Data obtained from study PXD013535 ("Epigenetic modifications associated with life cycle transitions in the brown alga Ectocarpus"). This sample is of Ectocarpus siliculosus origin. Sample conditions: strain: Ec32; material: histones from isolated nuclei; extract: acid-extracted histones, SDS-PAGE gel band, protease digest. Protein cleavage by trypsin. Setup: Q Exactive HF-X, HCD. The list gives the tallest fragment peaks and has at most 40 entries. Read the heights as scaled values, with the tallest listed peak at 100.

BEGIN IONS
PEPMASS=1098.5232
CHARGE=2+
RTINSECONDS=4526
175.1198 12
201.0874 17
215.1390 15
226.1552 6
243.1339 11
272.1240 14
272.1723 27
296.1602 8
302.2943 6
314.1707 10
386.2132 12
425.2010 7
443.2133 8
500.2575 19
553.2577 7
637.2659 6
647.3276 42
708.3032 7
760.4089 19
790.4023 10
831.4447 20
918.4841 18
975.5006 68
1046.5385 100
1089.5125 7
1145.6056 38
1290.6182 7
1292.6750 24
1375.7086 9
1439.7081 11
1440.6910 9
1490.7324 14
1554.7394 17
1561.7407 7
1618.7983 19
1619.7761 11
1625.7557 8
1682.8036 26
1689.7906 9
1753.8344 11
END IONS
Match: EIAEAGADM[Oxidation]FVAGSAIFNNPR [99%]
Formula: C95H146N26O32S
Share of listed intensity explained: 88%
Backbone bonds with an ion: 18 of 20
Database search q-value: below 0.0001
Organism: Ectocarpus siliculosus
Measured neutral mass: 2195.032 Da
Order taken from the database: E1-I2, G6-A7
Peak annotations: y1 175.1198 | int(AE) 201.0874 | a2 215.1390 | b2 243.1339 | int(AEA) 272.1240 | y2 272.1723 | b3-H2O 296.1602 | b3 314.1707 | y3 386.2132 | b4-H2O 425.2010 | b4 443.2133 | y4 500.2575 | b6-H2O 553.2577 | y5 647.3276 | y6 760.4089 | y7 831.4447 | y8 918.4841 | y9 975.5006 | y10 1046.5385 | prec-H2O++ 1089.5125 | y11 1145.6056 | y12 1292.6750 | y13-CH4SO 1375.7086 | y13 1439.7081 | y14-CH4SO 1490.7324 | y14 1554.7394 | y16-CH4SO 1618.7983 | y16 1682.8036 | y17 1753.8344